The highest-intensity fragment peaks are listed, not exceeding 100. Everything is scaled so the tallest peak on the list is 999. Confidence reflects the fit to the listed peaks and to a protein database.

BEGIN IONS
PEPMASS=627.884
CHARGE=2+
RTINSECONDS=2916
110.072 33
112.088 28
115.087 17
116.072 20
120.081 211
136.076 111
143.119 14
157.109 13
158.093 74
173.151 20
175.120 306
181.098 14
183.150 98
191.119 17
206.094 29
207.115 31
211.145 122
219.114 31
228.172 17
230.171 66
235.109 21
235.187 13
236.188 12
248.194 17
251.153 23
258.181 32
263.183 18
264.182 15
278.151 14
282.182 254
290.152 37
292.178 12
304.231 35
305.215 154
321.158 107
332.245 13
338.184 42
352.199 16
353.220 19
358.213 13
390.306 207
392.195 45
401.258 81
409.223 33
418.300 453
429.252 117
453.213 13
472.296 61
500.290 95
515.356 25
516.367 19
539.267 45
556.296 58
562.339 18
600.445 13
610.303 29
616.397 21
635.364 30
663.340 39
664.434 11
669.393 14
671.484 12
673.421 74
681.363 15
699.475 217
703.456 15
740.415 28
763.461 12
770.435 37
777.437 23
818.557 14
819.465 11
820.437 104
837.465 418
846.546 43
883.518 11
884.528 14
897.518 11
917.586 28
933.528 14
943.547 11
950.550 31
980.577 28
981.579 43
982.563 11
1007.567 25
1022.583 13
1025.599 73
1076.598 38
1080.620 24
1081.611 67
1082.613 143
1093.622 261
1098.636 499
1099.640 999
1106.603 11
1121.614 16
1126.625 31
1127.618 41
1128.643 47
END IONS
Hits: {"[TMTpro]-LPLAFAYR": 0.99}
Molecular formula: C55[13C]7H96N12[15N]2O13 | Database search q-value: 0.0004 | Protein match: Citron Rho-interacting kinase (Cit, P49025) | Order taken from the database: L3-A4
Peaks accounted for: y1 at 175.120 | y2 at 338.184 | y3 at 409.223 | y4 at 556.296 | y6 at 740.415 | y7 at 837.465 | b1 at 418.300 | b2 at 515.356 | b4 at 699.475 | b5 at 846.546 | b6 at 917.586 | y1-H2O at 157.109 | y1-NH3 at 158.093 | y2-NH3 at 321.158 | y3-NH3 at 392.195 | y4-NH3 at 539.267 | y5-NH3 at 610.303 | y7-NH3 at 820.437 | a1 at 390.306 | a3 at 600.445 | a4 at 671.484 | int(PLA) at 282.182 | int(AFA) at 290.152 | int(PLAF) at 429.252 | int(AFAY) at 453.213 | int(PLAFA) at 500.290 | imm R-NH3 at 112.088 | imm F at 120.081 | imm Y at 136.076 | cleaved tag at 305.215
Another precursor seems to contribute: [TMTpro]-LPTGINPLTLHIMR, 3+, precursor 627.38. Ions: y5 at 669.393 | b4 at 673.421 | y6 at 770.435 | y7 at 883.518 | y8 at 980.577

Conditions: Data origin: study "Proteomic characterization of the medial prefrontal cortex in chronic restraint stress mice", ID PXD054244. Origin (species): Mus musculus. Sample conditions: material: medial prefrontal cortex. Digestion enzyme: trypsin. Measured on Orbitrap Fusion Lumos.